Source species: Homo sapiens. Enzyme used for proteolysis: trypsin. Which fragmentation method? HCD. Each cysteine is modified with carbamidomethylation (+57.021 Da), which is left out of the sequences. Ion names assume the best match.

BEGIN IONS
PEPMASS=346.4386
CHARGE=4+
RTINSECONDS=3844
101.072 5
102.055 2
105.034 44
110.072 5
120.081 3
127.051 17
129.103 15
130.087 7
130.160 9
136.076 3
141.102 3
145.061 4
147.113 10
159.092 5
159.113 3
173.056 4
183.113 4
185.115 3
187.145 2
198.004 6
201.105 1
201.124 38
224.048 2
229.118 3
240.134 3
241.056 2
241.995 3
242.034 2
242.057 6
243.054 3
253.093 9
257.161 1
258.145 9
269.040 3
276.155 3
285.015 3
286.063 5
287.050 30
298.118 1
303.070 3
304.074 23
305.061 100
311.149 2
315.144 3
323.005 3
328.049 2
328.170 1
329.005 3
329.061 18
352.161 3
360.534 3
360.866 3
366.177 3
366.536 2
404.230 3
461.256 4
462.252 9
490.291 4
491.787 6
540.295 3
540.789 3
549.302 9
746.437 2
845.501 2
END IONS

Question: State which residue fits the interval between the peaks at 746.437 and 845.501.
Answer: Delta = 99.064; match: valine (V) (residue mass 99.068).

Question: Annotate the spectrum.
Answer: {"imm. Q": 101.072, "imm. E": 102.055, "imm. H": 110.072, "y1-H2O": 129.103, "y1-NH3": 130.087, "a2": 145.061, "y1": 147.113, "b2": 173.056, "a3": 258.145, "y2": 276.155, "y9^3": 366.536, "y10^3": 404.230, "y4": 490.291, "y8^2": 491.787, "y9-H2O^2": 540.295, "y9-NH3^2": 540.789, "y9^2": 549.302, "y6": 746.437, "y7": 845.501}

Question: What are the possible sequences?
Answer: GDIDHVKQTLEK
Match confidence: firm, 99%

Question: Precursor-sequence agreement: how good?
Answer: Taking 346.4373 as the calculated m/z, the error equals +3.7 ppm.

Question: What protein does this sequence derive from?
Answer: Leucine-rich PPR motif-containing protein, mitochondrial (LRPPRC, P42704), residues 281 to 292.

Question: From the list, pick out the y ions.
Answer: y1, y2, y4, y6, y7, y8, y9 and y10.